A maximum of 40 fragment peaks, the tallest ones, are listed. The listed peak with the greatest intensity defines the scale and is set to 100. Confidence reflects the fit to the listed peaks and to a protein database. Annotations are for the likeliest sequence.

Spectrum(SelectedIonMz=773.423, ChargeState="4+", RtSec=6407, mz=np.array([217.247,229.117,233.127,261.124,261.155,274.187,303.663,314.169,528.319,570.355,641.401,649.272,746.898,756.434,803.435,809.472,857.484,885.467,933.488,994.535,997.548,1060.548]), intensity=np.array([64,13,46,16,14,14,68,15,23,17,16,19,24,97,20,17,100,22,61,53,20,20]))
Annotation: y2+ +VR (274.19); y7+ (857.48); y8+ +H (994.54); y13++ (746.90); y14++ +L (803.44); y16++ +PY (933.49); b5+ (528.32); b6+ +I (641.40); b7+ +D (756.43); int. ID (229.12); int. PY-CO (233.13); int. PY (261.12)
Hits:
- FPIAVIDIQIDPYLADVNVHPTKQEVR | fairly confident
Modified residues: none
Elemental formula: C142H224N36O41
Calculated mass: 3089.6550 Da
Intensity explained: 64%
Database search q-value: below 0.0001
From protein: DNA mismatch repair protein MutL (mutL, Q8DRX0)
Position in protein: 281-307
Taxon: Streptococcus mutans
Neutral mass: 3089.663 Da

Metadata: Species of origin: Streptococcus mutans serotype C. Recorded for this sample: material: cytoplasmic membrane; medium: Terleckyj defined medium; genotype: wild type. The protein sample was treated with trypsin for digestion. Instrument of acquisition: Q Exactive HF.